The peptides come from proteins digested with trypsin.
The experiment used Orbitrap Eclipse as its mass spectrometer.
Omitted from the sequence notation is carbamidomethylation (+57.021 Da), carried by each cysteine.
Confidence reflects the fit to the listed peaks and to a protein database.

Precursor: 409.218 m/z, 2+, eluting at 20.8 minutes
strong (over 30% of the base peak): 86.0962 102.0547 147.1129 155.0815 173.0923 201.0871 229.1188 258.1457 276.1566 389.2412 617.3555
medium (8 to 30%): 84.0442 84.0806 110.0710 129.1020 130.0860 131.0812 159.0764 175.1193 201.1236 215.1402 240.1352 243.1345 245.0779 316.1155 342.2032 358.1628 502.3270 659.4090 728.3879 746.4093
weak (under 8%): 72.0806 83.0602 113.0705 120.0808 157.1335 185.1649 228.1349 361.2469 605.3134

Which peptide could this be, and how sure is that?
AEDILEK 99%

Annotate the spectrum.
* 84.0442 = imm E-H2O
* 84.0806 = imm K-NH3
* 86.0962 = imm L/I
* 102.0547 = imm E
* 129.1020 = y_1-H2O+
* 130.0860 = y_1-NH3+
* 147.1129 = y_1+
* 173.0923 = a_2+
* 201.0871 = b_2+
* 201.1236 = DI-CO internal
* 215.1402 = LE-CO internal
* 229.1188 = DI internal
* 243.1345 = LE internal
* 245.0779 = ED internal
* 258.1457 = y_2-H2O+
* 276.1566 = y_2+
* 316.1155 = b_3+
* 342.2032 = DIL internal
* 358.1628 = EDI internal
* 389.2412 = y_3+
* 502.3270 = y_4+
* 617.3555 = y_5+
* 728.3879 = y_6-H2O+

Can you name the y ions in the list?
y1, y2, y3, y4 and y5.

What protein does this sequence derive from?
Ribosomal protein RPL11 (RPL11, A0A125YTH5), residues 77 to 83.

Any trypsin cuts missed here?
The peptide contains none.